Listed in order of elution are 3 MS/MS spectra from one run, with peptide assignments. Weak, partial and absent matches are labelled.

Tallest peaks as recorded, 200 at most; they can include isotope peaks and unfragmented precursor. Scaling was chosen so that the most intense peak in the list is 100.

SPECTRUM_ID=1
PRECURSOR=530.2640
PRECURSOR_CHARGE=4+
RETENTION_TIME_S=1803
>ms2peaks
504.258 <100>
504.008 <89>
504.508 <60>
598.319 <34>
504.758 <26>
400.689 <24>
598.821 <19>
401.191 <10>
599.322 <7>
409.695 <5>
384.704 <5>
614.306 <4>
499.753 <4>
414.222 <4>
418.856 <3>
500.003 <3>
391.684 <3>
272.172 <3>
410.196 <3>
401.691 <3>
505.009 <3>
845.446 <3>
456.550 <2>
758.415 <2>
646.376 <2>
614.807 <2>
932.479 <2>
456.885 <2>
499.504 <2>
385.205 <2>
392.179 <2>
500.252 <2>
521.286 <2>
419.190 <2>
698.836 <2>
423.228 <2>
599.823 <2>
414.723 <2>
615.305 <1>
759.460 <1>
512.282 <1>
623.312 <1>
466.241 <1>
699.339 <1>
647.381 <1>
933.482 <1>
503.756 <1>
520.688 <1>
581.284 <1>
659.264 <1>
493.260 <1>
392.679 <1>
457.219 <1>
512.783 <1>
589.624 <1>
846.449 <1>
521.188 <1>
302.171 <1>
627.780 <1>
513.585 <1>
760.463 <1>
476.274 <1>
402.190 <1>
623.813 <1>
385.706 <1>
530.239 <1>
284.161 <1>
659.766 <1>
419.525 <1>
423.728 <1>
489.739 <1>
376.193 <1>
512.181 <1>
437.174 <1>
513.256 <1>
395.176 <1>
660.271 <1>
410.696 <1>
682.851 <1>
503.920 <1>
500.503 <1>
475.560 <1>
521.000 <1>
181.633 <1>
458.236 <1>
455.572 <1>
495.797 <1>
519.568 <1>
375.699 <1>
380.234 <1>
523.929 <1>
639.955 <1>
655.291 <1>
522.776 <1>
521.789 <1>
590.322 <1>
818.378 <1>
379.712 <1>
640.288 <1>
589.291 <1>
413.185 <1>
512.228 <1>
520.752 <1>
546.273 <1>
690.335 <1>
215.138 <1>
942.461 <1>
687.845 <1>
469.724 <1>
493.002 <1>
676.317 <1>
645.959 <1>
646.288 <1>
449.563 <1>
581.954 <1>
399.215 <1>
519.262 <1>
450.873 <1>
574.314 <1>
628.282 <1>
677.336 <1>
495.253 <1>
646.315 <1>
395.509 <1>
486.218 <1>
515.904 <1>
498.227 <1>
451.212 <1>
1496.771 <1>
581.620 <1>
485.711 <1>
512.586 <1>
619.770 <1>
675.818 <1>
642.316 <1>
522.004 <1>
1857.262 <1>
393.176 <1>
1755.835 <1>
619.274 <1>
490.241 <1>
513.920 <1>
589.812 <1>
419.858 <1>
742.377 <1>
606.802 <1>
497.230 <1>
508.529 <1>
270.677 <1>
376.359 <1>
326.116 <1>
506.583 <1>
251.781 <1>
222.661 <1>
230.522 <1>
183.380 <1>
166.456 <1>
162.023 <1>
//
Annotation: none made
Suggested sequence: no confident match

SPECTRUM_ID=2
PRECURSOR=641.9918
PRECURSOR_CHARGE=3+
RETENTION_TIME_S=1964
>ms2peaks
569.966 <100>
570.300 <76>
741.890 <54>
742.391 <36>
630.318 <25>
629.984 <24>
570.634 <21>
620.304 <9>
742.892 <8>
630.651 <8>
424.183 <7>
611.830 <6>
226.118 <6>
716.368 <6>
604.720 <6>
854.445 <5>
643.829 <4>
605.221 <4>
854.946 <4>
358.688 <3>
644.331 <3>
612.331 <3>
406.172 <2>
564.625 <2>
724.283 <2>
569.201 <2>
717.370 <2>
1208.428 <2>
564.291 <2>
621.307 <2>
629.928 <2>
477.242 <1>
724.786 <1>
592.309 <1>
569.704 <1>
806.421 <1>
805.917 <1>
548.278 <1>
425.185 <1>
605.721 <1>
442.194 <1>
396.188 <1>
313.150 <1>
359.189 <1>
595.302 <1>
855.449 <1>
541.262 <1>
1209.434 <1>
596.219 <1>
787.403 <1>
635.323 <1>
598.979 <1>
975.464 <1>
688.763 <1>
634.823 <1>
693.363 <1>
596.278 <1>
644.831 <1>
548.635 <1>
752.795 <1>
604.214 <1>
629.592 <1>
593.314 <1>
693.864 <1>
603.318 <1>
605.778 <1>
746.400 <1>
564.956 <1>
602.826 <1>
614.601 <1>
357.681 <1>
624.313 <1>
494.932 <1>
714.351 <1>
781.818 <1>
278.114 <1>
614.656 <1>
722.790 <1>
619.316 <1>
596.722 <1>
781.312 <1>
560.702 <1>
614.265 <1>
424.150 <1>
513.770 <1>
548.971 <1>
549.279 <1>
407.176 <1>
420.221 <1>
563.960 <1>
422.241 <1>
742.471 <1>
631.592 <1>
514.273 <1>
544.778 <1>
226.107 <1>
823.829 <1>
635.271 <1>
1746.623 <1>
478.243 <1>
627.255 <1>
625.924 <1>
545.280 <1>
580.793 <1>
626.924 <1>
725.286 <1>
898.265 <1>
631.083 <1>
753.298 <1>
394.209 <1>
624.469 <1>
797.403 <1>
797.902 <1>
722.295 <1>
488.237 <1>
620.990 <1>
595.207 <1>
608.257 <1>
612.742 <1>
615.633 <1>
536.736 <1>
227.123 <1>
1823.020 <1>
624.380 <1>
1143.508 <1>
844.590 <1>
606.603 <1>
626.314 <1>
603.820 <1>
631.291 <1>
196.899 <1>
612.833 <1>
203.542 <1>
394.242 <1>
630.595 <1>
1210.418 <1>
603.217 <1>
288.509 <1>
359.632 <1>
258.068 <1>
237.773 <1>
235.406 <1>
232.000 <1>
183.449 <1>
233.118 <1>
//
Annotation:
746.400	y6
975.464	y8 +ND
488.237	y8^2
544.778	y9^2 +L
595.302	y10^2 +T
643.829	y11^2 +P
693.363	y12^2 +V
741.890	y13^2 +P
805.917	y14^2 +Q
854.445	y15^2 +P
569.966	y15^3
598.979	y16^3 +S
442.194	b4
611.830	y11-CH4SO^2
634.823	y11-H2O^2
797.403	y14-NH3^2
424.183	b4-H2O
620.304	b6-H2O
313.150	int. SPQ
422.241	int. PQPV
541.262	int. PTLND
425.185	b4-H2O isotope
545.280	y9^2 isotope
570.300	y15^3 isotope
570.634	y15^3 2nd isotope
612.331	y11-CH4SO^2 isotope
612.833	y11-CH4SO^2 2nd isotope
621.307	b6-H2O isotope
635.323	y11-H2O^2 isotope
644.331	y11^2 isotope
644.831	y11^2 2nd isotope
693.864	y12^2 isotope
742.391	y13^2 isotope
742.892	y13^2 2nd isotope
797.902	y14-NH3^2 isotope
806.421	y14^2 isotope
854.946	y15^2 isotope
855.449	y15^2 2nd isotope
Suggested sequence: ESPQPVPTLNDQM[Oxidation]ARPK
Certainty: good
Runners-up: nothing close
Molecular formula: C81H134N24O28S; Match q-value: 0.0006

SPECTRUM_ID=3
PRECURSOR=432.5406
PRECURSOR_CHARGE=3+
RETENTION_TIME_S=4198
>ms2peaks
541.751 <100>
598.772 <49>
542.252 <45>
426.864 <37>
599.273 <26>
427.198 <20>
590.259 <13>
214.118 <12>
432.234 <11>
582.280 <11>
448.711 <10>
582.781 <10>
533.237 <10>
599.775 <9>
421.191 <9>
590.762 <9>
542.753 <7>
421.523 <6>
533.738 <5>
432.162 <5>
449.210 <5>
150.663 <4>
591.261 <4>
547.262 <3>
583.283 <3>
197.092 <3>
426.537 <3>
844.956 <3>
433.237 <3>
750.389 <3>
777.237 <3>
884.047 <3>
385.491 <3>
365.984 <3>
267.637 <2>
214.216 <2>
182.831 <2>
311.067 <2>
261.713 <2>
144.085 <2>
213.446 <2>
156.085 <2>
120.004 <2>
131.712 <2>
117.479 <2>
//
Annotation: none made
Suggested sequence: none found

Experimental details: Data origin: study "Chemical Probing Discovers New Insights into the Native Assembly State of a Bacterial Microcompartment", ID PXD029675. The sample was sourced from Salmonella enterica subsp. enterica serovar Typhimurium str. LT2. The sample: strain: LT2; treatment: DSSO cross-linker. The sample was digested using trypsin. MS2 spectra: CID, acquired on Orbitrap Fusion Lumos.